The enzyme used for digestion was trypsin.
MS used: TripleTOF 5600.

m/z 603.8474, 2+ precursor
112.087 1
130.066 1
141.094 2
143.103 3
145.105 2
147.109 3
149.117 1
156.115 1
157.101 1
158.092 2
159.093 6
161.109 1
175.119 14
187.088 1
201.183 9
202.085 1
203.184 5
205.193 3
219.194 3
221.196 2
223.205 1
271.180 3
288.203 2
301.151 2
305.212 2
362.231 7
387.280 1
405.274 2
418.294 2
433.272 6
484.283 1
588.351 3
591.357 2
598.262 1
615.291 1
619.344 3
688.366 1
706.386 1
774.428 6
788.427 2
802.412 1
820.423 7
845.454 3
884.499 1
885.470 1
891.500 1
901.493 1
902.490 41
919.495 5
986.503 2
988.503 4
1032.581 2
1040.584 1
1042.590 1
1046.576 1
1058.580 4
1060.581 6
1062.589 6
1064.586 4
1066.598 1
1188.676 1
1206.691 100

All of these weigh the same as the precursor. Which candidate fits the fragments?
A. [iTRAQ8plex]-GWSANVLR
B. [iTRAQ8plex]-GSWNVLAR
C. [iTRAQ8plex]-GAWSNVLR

Pick C, [iTRAQ8plex]-GAWSNVLR. Matches (b and y ions) = 8 for A, 4 for B and 12 for C.

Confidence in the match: 99%
Peak identities: 112.087 = R-NH3 immonium, 158.092 = y1-NH3, 159.093 = W immonium, 175.119 = y1, 271.180 = y2-NH3, 288.203 = y2, 301.151 = int SNV, 305.212 = intact tag, 362.231 = b1, 405.274 = a2, 433.272 = b2, 484.283 = y4-NH3, 588.351 = y5, 591.357 = a3, 619.344 = b3, 688.366 = b4-H2O, 706.386 = b4, 774.428 = y6, 802.412 = b5-H2O, 820.423 = b5, 845.454 = y7, 891.500 = a6, 901.493 = b6-H2O, 919.495 = b6, 1032.581 = b7, 1206.691 = parent